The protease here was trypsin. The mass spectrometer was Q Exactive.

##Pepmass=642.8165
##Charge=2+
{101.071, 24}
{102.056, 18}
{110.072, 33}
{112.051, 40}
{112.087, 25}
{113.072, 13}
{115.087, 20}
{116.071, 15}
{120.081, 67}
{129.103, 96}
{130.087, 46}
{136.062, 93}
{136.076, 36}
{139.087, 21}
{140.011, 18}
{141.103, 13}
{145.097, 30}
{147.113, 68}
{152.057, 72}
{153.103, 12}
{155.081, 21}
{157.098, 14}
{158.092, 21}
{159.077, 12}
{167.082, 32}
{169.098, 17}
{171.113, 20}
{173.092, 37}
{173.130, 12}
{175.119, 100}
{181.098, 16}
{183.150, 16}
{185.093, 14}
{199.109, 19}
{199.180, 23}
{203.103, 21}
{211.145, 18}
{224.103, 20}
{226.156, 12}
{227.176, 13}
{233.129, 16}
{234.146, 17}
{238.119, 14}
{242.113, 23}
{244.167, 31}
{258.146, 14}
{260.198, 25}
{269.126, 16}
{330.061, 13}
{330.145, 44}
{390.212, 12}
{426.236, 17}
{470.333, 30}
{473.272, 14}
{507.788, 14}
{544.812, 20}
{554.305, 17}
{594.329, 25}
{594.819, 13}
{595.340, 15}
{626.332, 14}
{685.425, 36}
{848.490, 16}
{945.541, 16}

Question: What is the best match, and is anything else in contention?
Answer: TAS(ph)PYTNPIIK, probability 99%

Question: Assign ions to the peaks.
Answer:
129.103 → y1-H2O
130.087 → y1-NH3
136.076 → immonium Y
145.097 → a2
147.113 → y1
155.081 → b2-H2O
173.092 → b2
242.113 → b3-H3PO4
260.198 → y2
426.236 → int TNPI
470.333 → y4
473.272 → y8(2+)
507.788 → y9-H3PO4(2+)
685.425 → y6
848.490 → y7
945.541 → y8